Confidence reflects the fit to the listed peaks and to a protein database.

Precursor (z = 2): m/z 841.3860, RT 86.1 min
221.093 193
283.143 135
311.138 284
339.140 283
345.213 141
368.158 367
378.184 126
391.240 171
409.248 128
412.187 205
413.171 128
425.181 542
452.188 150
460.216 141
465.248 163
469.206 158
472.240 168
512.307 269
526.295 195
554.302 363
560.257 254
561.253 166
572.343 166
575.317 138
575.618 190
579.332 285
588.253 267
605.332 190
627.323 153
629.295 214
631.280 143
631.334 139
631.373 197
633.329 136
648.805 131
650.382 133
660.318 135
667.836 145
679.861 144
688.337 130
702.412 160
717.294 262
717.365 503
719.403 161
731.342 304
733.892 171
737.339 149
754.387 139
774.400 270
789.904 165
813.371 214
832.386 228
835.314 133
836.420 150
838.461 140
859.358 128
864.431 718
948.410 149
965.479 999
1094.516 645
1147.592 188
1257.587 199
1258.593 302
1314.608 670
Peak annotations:
b2: 221.093
int(YF-CO): 283.143
int(YF): 311.138
b3: 368.158
y3: 391.240
int(TFY): 412.187
b4: 425.181
y4: 554.302
b5: 588.253
y9++: 629.295
y10-H2O++: 648.805
b6: 717.294
y5: 717.365
y11++: 731.342
p-H2O++: 832.386
y6: 864.431
y7: 965.479
y8: 1094.516
y9: 1257.587
y9 M+1: 1258.593
y10: 1314.608
First choice: GYFGYETFYYLMK
Estimated confidence: almost certain, 99%
Modifications: none | Intensity explained: 52% | Backbone bonds with an ion: 9 of 12 | Observed mass: 1680.757 Da

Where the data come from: The material is from Adineta vaga. Sample details: material: whole animal soluble protein extract. Enzyme: trypsin. MS/MS acquired on timsTOF Pro.